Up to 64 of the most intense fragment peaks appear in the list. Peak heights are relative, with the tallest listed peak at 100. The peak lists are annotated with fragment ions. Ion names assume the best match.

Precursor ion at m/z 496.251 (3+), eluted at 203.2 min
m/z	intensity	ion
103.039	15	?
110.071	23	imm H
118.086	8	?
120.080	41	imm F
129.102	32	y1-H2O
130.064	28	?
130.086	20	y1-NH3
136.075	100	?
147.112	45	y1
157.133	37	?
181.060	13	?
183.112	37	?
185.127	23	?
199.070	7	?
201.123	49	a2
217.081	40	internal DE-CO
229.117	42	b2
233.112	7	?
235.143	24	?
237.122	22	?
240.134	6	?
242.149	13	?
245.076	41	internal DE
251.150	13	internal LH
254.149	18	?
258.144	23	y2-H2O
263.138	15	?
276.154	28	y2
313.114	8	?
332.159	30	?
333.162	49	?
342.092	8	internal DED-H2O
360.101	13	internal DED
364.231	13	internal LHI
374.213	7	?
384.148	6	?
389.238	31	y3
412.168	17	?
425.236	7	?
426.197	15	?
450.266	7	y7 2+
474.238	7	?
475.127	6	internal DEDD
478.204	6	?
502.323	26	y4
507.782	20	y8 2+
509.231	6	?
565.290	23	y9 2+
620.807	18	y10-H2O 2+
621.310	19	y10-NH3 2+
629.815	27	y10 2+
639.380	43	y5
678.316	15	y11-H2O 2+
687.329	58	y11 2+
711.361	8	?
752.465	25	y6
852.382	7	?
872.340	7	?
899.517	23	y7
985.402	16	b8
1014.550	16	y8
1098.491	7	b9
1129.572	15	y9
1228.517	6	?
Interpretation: LDEDDFLHIIEK
Posterior probability: 0.99
Calculated monoisotopic mass: 1485.7351 Da
Cleavages seen: 11 of 11
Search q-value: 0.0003
Order taken from the database: none

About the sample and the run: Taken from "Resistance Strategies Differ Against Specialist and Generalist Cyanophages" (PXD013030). Recorded for this sample: organism: Synechococcus; treatment: cyanophage infection. The sample was digested using trypsin. Precursors were fragmented using HCD; instrument: Q Exactive.